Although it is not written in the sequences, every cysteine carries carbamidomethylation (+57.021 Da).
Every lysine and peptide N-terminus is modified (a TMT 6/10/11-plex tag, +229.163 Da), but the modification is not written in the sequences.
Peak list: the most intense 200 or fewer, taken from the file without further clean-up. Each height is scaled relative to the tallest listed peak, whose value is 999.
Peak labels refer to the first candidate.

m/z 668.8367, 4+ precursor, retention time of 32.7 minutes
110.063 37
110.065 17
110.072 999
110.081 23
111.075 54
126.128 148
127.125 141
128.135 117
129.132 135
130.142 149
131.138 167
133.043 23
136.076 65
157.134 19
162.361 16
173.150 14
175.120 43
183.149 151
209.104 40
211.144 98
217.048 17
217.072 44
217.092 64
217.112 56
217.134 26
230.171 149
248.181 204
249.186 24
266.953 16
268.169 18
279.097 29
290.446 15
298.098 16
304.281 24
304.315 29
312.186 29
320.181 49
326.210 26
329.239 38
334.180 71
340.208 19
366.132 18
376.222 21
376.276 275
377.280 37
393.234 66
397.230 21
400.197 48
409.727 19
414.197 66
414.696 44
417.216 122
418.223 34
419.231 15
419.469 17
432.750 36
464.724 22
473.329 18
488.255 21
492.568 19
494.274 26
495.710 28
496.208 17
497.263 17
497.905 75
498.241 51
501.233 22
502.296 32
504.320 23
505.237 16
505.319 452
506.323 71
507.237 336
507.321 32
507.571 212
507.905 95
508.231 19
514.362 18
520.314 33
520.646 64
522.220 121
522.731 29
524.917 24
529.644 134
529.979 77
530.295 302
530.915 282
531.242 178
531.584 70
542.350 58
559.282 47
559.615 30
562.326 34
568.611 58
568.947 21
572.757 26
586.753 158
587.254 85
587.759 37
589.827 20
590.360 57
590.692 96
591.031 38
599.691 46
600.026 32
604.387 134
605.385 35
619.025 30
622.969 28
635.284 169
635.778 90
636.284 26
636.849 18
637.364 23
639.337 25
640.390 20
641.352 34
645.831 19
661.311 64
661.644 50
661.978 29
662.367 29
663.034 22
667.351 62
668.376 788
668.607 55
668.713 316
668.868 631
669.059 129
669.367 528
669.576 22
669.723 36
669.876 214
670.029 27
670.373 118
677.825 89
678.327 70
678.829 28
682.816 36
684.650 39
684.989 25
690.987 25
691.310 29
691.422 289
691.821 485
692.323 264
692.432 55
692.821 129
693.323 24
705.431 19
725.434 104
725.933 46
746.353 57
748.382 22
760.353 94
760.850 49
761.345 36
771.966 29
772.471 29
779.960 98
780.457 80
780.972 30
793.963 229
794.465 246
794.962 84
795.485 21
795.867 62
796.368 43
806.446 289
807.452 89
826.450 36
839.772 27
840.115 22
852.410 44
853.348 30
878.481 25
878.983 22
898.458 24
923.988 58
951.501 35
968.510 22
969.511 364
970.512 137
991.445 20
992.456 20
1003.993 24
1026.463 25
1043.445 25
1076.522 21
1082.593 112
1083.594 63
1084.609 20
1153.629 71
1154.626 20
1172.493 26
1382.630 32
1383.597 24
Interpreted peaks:
y1: 376.276
y2: 505.319
y3: 604.387
y4: 691.422
y5: 806.446
y6: 969.511
y7: 1082.593
y8: 1153.629
b1: 393.234
b2: 530.295
b3^2: 334.180
b4^2: 414.197
b5^2: 464.724
b6: 1043.445
b7: 1172.493
b7^2: 586.753
b8^2: 635.284
b9: 1382.630
b9^2: 691.821
b10^2: 760.353
b10^3: 507.237
b11^2: 795.867
b11^3: 530.915
b12^2: 852.410
b12^3: 568.611
b13^3: 622.969
b14^2: 991.445
b14^3: 661.311
y6-18: 951.501
y9-18^2: 636.849
b9-18^2: 682.816
a2: 502.296
int PL-28: 183.149
int HA: 209.104
int PL: 211.144
int YD: 279.097
int HC: 298.098
int YDS: 366.132
immonium H: 110.072
immonium C(cam): 133.043
immonium Y: 136.076
intact tag: 230.171
reporter: 126.128
reporter: 127.125
reporter: 128.135
reporter: 129.132
reporter: 130.142
reporter: 131.138
immonium H isotope: 111.075
y1 isotope: 377.280
b4^2 isotope: 414.696
y2 isotope: 506.323
b10^3 isotope: 507.571
b10^3 2nd isotope: 507.905
b12^3 isotope: 568.947
b7^2 isotope: 587.254
b7^2 2nd isotope: 587.759
y3 isotope: 605.385
b14^3 isotope: 661.644
b14^3 2nd isotope: 661.978
b9^2 isotope: 692.323
b9^2 2nd isotope: 692.821
b9^2 3rd isotope: 693.323
b10^2 isotope: 760.850
b10^2 2nd isotope: 761.345
b11^2 isotope: 796.368
y5 isotope: 807.452
y6 isotope: 970.512
y7 isotope: 1083.594
y8 isotope: 1154.626
Match: YHHCTDEPLHAIYDSVEK (99%)
PTMs: only the fixed ones | Molecular formula: C113[13C]8H180N28[15N]2O36S | Precursor mass error: +2.6 ppm | Matched intensity: 52% | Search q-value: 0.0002 | From protein: Asparagine synthetase [glutamine-hydrolyzing] (Asns, P49088) | Position in protein: 204-221 | Taxon: Rattus norvegicus | Neutral mass: 2671.318 Da | Order not shown by the fragments: none

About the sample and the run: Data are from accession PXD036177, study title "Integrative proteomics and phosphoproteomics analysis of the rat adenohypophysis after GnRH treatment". Sample species: Rattus norvegicus. Recorded for this sample: material: adenohypophysis; multiplexed conditions: negative control and GnRH (gonadorelin) treated. The digesting enzyme was trypsin. Recorded with HCD fragmentation (instrument: Q Exactive HF).